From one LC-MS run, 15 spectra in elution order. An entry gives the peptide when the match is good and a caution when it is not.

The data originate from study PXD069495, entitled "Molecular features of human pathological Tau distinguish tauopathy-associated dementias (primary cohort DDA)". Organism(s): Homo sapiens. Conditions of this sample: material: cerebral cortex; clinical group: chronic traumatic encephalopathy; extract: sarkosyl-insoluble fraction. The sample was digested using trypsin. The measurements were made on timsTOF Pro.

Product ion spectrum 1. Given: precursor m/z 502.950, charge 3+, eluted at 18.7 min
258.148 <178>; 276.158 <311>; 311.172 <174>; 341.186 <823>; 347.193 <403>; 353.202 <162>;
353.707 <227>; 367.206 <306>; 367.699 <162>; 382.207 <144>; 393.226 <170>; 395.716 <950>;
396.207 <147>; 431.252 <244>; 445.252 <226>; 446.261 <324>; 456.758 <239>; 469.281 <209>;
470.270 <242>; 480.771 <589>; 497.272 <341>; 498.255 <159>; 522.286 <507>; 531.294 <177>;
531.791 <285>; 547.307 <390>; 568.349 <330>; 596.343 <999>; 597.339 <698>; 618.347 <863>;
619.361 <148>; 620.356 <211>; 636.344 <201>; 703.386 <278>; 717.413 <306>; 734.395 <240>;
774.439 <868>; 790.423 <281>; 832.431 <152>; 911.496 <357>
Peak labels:
276.158,y2 +EK
347.193,y3 +A
446.261,y4 +V
547.307,y5 +T
618.347,y6 +A
717.413,y7 +V
774.439,y8 +G
911.496,y9 +H
341.186,b3 +T(-h2o)KE
497.272,b5 +GV
596.343,b6 +V
367.206,b7++ +H
790.423,b8 +G
395.716,b8++
445.252,b9++ +V
480.771,b10++ +A
531.294,b11++ +T
258.148,y2-H2O
703.386,y14-H2O++
522.286,b11-H2O++
469.281,a5
568.349,a6
393.226,GVVH internal
First choice: T(-h2o)KEGVVHGVATVAEK
Chance of being right: 0.50
Runners-up: TKE(-h2o)GVVHGVATVAEK 0.35; other 0.15
These differ only in where the modification sits.
Protein's organism: Homo sapiens; Measured neutral mass: 1505.828 Da

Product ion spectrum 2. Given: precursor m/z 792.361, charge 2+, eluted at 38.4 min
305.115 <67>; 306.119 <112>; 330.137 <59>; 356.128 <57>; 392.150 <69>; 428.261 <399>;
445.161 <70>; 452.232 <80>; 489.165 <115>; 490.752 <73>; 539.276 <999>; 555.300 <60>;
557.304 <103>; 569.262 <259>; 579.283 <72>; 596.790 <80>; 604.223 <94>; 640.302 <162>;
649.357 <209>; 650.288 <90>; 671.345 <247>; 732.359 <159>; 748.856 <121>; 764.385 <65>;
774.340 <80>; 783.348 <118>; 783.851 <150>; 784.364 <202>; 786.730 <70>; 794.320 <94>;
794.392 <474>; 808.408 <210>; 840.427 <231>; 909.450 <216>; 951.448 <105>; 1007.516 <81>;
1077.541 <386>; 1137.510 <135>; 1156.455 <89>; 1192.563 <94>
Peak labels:
428.261,y4
557.304,y5 +E
671.345,y6 +N
808.408,y7 +H
909.450,y8 +T
490.752,y9++ +A
1077.541,y10 +P
539.276,y10++
1192.563,y11 +D
596.790,y11++
640.302,y12++ +S
305.115,b2 +(fo)-FE
392.150,b3 +S
604.223,b5 +DP
1156.455,b10
489.165,b4-H2O
783.348,prec-H2O++
783.851,prec-NH3++
650.288,PATHNE internal
First choice: (fo)-FESDPATHNEPGVR
Chance of being right: 0.85
Runners-up: other 0.15
Protein's organism: Homo sapiens; Measured neutral mass: 1582.707 Da

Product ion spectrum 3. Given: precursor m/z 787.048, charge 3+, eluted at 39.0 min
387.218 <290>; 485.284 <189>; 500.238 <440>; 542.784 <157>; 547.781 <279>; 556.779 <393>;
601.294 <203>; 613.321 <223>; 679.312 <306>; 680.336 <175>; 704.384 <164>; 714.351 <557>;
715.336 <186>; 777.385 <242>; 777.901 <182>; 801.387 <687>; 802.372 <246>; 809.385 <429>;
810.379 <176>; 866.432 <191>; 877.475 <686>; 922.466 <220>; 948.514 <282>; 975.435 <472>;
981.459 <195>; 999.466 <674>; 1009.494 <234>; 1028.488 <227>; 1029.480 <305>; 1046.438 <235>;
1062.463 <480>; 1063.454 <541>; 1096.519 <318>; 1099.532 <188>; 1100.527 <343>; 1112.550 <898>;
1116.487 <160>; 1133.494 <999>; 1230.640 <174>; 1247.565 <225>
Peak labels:
715.336,y6
802.372,y7 +S
1063.454,y9 +SC(pam)
1247.565,y11 +IA
387.218,b3 +MVR
999.466,b9
500.238,b9++
1112.550,b10 +L
556.779,b10++
613.321,b11++ +I
485.284,y4-H2O
601.294,y5-NH3
981.459,b9-H2O
First choice: MVRPNQDGTLIASC(pam)SN(-nh3)DQTVR
Chance of being right: 0.20
Runners-up: MVRPNQDGTLIASC(pam)SNDQ(-nh3)TVR 0.20; other 0.60
These differ only in where the modification sits.
Measured neutral mass: 2358.122 Da

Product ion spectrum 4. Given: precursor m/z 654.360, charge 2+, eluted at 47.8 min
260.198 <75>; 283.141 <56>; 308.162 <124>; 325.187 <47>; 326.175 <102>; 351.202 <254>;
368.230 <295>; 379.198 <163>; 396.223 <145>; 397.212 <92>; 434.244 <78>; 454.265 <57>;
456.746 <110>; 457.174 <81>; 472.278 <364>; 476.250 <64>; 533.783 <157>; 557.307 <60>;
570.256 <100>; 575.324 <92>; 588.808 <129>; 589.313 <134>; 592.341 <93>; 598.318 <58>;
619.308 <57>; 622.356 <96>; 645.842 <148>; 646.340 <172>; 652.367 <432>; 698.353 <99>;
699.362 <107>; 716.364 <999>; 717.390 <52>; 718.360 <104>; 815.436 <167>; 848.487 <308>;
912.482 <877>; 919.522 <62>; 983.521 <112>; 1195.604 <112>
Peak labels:
260.198,y2 +LK
472.278,y4 +PD
619.308,y5 +M(ox)
716.364,y6 +P
815.436,y7 +V
912.482,y8 +P
456.746,y8++
983.521,y9 +A
533.783,y10++ +T(-h2o)
325.187,b3 +LQT(-h2o)
396.223,b4 +A
592.341,b6 +PV
454.265,y4-H2O
652.367,y6-CH4SO
698.353,y6-H2O
848.487,y8-CH4SO
919.522,y9-CH4SO
588.808,y11-H2O++
308.162,b3-NH3
379.198,b4-NH3
476.250,b5-NH3
575.324,b6-NH3
368.230,a4
622.356,prec-CH4SO++
645.842,prec-NH3++
283.141,QT(-h2o)A internal
351.202,T(-h2o)APV internal
457.174,PM(ox)PD internal
570.256,PM(ox)PDL internal
589.313,y11-H2O++ isotope
646.340,prec-NH3++ isotope
First choice: LQT(-h2o)APVPM(ox)PDLK
Chance of being right: 0.65
Runners-up: QLT(-h2o)APVPM(ox)PDLK 0.15; other 0.20
The order of two neighbouring residues is in doubt.
Measured neutral mass: 1306.705 Da

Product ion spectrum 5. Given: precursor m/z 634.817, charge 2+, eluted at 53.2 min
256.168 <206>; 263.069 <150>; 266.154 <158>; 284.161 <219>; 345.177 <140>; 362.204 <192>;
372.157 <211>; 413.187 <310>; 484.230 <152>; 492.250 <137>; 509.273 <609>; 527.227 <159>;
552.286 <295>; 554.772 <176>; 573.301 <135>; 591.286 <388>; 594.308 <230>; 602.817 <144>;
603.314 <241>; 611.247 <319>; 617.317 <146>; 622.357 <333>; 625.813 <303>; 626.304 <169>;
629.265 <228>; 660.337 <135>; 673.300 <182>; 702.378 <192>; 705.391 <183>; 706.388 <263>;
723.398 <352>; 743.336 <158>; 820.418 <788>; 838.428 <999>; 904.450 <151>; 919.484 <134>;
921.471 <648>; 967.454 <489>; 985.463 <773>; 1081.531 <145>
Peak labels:
362.204,y3 +NTK
509.273,y4 +F
622.357,y5 +L
723.398,y6 +T
838.428,y7 +D
985.463,y8 +M(ox)
284.161,b3 +ST(-h2o)L
345.177,y3-NH3
492.250,y4-NH3
705.391,y6-H2O
820.418,y7-H2O
921.471,y8-CH4SO
967.454,y8-H2O
484.230,y8-H2O++
1081.531,y9-NH3
266.154,b3-H2O
413.187,b4-H2O
629.265,b6-H2O
256.168,a3
602.817,prec-CH4SO++
625.813,prec-H2O++
626.304,prec-NH3++
263.069,M(ox)D internal
First choice: ST(-h2o)LM(ox)DTLFNTK
Chance of being right: 0.40
Runners-up: S(-h2o)TLM(ox)DTLFNTK 0.25; STLM(ox)D(-h2o)TLFNTK 0.10; STLM(ox)DT(-h2o)LFNTK 0.10
These differ only in where the modification sits.
Measured neutral mass: 1267.619 Da

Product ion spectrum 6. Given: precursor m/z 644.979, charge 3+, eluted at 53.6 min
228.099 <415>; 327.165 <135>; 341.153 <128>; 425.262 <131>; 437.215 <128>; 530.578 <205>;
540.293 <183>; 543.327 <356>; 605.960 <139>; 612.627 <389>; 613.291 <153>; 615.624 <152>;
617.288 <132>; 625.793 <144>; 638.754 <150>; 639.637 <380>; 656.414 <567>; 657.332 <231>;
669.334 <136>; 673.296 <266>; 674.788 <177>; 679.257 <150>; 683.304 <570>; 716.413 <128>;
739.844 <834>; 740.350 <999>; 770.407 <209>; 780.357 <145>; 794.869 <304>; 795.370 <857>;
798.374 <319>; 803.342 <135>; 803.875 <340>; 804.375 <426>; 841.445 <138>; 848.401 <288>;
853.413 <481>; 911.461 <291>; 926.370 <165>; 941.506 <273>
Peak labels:
425.262,y3 +IHR
540.293,y4 +D
669.334,y5 +E
798.374,y6 +E
911.461,y7 +L
625.793,y10++ +SDH
683.304,y11++ +D
739.844,y12++ +L
803.875,y13++ +Q
853.413,y14++ +V
228.099,b2 +(fo)-AQ
327.165,b3 +V
780.357,y6-H2O
617.288,y10-NH3++
674.788,y11-NH3++
794.869,y13-H2O++
795.370,y13-NH3++
437.215,b4-H2O
740.350,y12++ isotope
804.375,y13++ isotope
First choice: (fo)-AQVQLDSDHLEEDIHR
Chance of being right: 0.75
Runners-up: other 0.25
Measured neutral mass: 1931.915 Da

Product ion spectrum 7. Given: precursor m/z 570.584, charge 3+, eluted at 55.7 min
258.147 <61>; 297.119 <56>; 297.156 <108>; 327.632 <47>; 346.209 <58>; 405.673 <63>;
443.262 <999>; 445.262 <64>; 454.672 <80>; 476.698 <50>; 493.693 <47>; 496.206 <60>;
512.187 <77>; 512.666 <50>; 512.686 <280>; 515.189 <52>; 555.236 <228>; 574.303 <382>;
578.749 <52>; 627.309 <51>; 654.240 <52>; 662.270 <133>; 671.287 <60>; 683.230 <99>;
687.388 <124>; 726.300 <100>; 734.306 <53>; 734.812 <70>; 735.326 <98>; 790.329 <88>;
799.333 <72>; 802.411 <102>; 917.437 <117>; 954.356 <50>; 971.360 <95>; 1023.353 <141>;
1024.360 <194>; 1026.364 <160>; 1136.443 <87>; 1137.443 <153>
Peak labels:
346.209,y3 +AQK
443.262,y4 +P
574.303,y5 +M
687.388,y6 +L
802.411,y7 +D
734.306,y13++
627.309,b6
1023.353,b9 +ID(fe)D
1136.443,b10 +L
258.147,y2-NH3
1137.443,y10-NH3
790.329,y14-NH3++
297.156,PAQ internal
734.812,y13++ isotope
First choice: LEQGQAIDDLMPAQK, carrying an iron(III) ion in place of three protons (+52.911 Da) at an undetermined site
Chance of being right: 0.90
Protein's organism: Homo sapiens; Measured neutral mass: 1708.730 Da

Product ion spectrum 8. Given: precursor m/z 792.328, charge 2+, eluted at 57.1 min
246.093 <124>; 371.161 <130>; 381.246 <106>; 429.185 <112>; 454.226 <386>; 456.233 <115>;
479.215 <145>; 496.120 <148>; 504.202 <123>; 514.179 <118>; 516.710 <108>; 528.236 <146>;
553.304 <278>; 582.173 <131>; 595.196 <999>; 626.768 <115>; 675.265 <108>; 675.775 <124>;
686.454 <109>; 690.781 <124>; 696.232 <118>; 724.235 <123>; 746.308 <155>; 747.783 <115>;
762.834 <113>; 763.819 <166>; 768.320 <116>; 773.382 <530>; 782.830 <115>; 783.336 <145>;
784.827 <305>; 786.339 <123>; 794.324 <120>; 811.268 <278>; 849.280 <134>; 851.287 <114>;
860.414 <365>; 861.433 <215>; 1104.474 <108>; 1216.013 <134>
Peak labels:
454.226,y4
553.304,y5 +V
773.382,y7 +GY
860.414,y8 +S
1104.474,y10 +DE
595.196,b5
724.235,b6 +E
811.268,b7 +S
First choice: VDLVDESGYVSGYK and an iron(III) ion in place of three protons (+52.911 Da), position not fixed by the fragments
Chance of being right: 0.40
Runners-up: other 0.60
Measured neutral mass: 1582.641 Da

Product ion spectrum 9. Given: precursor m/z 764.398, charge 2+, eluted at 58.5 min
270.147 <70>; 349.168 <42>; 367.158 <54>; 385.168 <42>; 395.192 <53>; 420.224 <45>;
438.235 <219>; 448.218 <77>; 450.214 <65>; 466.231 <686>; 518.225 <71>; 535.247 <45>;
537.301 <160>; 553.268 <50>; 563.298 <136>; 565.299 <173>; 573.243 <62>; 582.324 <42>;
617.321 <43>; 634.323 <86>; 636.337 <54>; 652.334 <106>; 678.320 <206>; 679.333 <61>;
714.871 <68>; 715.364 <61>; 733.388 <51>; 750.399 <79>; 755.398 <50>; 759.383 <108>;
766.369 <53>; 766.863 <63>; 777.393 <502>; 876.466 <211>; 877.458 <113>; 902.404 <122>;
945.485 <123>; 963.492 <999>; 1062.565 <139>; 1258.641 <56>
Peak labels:
349.168,y2 +C(pam)R
450.214,y3 +T
563.298,y4 +L
678.320,y5 +D
777.393,y6 +V
876.466,y7 +V
963.492,y8 +S
1062.565,y9 +V
714.871,y13++
466.231,b5
565.299,b6 +V
652.334,b7 +S
759.383,y6-H2O
945.485,y8-H2O
448.218,b5-H2O
634.323,b7-H2O
733.388,b8-H2O
438.235,a5
537.301,a6
755.398,prec-H2O++
270.147,PTA internal
First choice: VPTAN(-nh3)VSVVDLTC(pam)R
Chance of being right: 0.70
Runners-up: other 0.30
Measured neutral mass: 1526.781 Da

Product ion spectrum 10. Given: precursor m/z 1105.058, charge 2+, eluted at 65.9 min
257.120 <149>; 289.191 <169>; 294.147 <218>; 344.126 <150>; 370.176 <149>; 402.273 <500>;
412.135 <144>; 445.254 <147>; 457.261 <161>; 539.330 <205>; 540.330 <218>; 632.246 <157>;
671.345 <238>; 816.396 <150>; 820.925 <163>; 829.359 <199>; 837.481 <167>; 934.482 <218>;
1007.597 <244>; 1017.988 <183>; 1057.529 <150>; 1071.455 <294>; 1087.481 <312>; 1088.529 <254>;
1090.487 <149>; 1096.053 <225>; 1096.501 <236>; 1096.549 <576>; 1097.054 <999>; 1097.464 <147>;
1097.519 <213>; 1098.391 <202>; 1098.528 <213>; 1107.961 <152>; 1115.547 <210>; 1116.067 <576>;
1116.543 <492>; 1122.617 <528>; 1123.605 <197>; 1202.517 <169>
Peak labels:
289.191,y3 +AAK
402.273,y4 +L
539.330,y5 +H
837.481,y8 +NAL
1007.597,y10 +GL
1122.617,y11 +N(deam)
671.345,b7
1087.481,b10 +C(pam)NQ
1202.517,b11 +N(deam)
1096.053,prec-H2O++
1096.549,prec-NH3++
1097.054,prec-NH3++ isotope
First choice: GGIDINTC(pam)NQN(deam)GLNALHLAAK
Chance of being right: 0.80
Runners-up: other 0.20
Measured neutral mass: 2208.101 Da

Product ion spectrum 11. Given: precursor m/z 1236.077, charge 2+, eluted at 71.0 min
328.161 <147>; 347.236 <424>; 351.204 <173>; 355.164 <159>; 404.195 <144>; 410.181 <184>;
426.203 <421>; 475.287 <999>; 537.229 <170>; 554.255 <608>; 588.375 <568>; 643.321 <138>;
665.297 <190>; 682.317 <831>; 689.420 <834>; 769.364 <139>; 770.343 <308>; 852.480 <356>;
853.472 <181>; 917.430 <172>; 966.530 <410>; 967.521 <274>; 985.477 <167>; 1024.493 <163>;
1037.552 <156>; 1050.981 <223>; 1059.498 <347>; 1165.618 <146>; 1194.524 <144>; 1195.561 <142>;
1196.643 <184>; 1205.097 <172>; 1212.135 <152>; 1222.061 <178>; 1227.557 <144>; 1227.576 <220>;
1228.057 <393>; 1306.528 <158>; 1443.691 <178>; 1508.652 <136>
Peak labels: nothing assigned
First choice: not identified
Measured neutral mass: 2470.139 Da

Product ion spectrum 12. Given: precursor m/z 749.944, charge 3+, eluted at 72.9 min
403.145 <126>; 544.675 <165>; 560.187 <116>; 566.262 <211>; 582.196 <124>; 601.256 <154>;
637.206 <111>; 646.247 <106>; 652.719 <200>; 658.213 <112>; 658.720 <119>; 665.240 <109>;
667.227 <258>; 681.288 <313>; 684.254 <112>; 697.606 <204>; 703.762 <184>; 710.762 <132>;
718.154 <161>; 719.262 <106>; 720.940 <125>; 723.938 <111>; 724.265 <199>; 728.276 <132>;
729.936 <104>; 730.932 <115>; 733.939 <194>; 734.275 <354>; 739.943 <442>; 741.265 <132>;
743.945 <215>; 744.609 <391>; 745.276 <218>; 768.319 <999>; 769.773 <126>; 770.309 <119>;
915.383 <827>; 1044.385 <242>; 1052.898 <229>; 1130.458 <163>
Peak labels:
566.262,y5
681.288,y6 +D
768.319,y7 +S
915.383,y8 +F
1130.458,y10 +SQ
601.256,y11++ +A
403.145,b4
665.240,b6 +DF
743.945,prec-H2O+++
First choice: SGEEDFESLASQFSDC(pam)SSAK with an iron(III) ion in place of three protons (+52.911 Da) (unlocalised)
Chance of being right: 0.40
Runners-up: other 0.60
Measured neutral mass: 2246.810 Da

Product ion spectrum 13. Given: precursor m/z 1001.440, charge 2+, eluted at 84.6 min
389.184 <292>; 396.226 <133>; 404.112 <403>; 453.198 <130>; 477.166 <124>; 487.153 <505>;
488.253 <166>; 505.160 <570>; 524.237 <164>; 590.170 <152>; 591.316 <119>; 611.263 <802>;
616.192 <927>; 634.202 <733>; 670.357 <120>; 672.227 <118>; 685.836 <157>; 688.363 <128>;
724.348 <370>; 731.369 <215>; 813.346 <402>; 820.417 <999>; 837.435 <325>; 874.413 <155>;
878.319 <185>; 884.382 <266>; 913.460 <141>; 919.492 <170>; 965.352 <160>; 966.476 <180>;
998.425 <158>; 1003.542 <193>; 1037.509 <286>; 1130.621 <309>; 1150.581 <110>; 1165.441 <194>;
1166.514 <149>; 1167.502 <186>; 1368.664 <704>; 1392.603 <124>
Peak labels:
453.198,y3 +MM(ox)R
524.237,y4 +A
611.263,y5 +S
724.348,y6 +L
837.435,y7 +L
966.476,y8 +E
1037.509,y9 +A
1368.664,y12 +PFS
404.112,b3 +(fo)-MED
505.160,b4 +T
634.202,b5 +E
878.319,b7 +PF
965.352,b8 +S
1165.441,b10 +AE
820.417,y7-NH3
487.153,b4-H2O
616.192,b5-H2O
477.166,a4
First choice: (fo)-MEDTEPFSAELLSAMM(ox)R
Chance of being right: 0.55
Runners-up: (fo)-MEDTEPFSAELLSAM(ox)MR 0.35
These differ only in where the modification sits.
Protein's organism: Homo sapiens; Measured neutral mass: 2000.865 Da

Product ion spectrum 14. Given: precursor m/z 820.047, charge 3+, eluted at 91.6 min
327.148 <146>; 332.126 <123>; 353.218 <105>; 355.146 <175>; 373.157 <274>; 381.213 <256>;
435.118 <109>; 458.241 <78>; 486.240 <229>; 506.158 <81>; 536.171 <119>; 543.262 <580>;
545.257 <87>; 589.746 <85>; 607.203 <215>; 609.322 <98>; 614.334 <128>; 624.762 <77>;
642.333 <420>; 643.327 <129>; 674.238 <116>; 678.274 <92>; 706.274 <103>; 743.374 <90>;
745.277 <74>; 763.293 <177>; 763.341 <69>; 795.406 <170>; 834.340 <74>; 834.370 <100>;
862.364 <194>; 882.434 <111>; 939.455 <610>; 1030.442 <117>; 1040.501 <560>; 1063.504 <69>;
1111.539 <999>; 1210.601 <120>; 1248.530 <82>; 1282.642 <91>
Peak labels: nothing assigned
First choice: unidentified
Measured neutral mass: 2457.119 Da

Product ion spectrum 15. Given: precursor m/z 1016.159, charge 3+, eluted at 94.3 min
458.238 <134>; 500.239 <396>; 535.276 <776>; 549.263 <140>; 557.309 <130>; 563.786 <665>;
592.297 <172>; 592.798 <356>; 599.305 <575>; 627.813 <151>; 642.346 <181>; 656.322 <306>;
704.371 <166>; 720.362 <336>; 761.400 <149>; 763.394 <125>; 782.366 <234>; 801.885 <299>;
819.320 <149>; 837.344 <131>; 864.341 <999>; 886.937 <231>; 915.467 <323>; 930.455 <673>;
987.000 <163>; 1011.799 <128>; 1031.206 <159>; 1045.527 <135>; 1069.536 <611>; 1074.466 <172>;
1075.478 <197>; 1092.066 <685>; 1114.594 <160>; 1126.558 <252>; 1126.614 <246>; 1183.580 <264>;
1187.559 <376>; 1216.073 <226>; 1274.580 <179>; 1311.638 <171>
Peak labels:
557.309,y6
704.371,y7 +F
761.400,y8 +G
915.467,y10 +PG
458.238,y10++
1069.536,y12 +PG
535.276,y12++
1126.558,y13 +G
563.786,y13++
1183.580,y14 +G
592.297,y14++
627.813,y15++ +A
1311.638,y16 +G
656.322,y16++
720.362,y17++ +Q
801.885,y18++ +Y
886.937,y20++ +GL
930.455,y21++ +S
987.000,y22++ +I
1092.066,y24++ +PI
500.239,b4
599.305,b5 +V
864.341,b7 +C(triox)N
1074.466,b9 +PI
1187.559,b10 +I
1274.580,b11 +S
1216.073,y26-NH3++
1075.478,b9 isotope
First choice: ELEQVC(triox)NPIISGLYQGAGGPGPGGFGAQGPK
Chance of being right: 0.85
Runners-up: other 0.15
Protein's organism: Homo sapiens; Measured neutral mass: 3045.455 Da